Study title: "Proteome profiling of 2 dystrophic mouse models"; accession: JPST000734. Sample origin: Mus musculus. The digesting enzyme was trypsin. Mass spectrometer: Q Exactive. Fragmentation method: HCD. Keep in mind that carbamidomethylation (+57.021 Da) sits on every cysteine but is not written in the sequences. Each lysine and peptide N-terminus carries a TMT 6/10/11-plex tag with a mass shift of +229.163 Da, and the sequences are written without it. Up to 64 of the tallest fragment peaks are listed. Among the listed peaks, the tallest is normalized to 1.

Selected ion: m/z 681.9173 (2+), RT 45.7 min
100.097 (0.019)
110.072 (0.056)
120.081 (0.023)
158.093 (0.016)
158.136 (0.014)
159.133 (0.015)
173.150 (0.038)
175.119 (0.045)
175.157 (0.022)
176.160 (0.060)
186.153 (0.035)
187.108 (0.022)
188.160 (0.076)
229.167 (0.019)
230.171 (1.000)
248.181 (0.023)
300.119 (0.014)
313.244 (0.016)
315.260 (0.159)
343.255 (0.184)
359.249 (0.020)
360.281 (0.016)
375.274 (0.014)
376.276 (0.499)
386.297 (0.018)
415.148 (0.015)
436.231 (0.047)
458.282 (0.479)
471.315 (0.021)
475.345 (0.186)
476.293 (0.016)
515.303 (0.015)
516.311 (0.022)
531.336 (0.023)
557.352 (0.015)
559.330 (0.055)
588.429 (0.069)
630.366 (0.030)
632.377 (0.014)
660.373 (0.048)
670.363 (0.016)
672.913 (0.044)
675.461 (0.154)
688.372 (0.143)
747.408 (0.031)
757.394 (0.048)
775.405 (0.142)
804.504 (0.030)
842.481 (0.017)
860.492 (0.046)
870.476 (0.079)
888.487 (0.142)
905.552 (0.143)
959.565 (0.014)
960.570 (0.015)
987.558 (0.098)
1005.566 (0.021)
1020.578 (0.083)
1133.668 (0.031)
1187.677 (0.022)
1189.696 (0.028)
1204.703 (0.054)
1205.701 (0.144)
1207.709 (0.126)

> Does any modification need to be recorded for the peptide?
No, nothing to report.

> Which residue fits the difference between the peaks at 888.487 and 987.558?
Between the peaks lies a gap of 99.071, matching valine (V), for which the residue mass is 99.068.

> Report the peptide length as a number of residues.
Length: 8 residues.

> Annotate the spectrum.
230.171 → cleaved tag
315.260 → a1
343.255 → b1
359.249 → y1-NH3
376.276 → y1
458.282 → b2
475.345 → y2
531.336 → a3
559.330 → b3
588.429 → y3
660.373 → a4
670.363 → b4-H2O
672.913 → precursor-H2O^2
675.461 → y4
688.372 → b4
747.408 → a5
757.394 → b5-H2O
775.405 → b5
804.504 → y5
860.492 → a6
870.476 → b6-H2O
888.487 → b6
905.552 → y6
959.565 → a7
960.570 → a7+i
987.558 → b7
1020.578 → y7

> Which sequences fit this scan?
LDTESLVK (confidence 99%)

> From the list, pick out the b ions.
b1, b2, b3, b4, b5, b6 and b7.

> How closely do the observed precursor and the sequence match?
With a calculated m/z of 681.9159, the error comes to +2.1 ppm.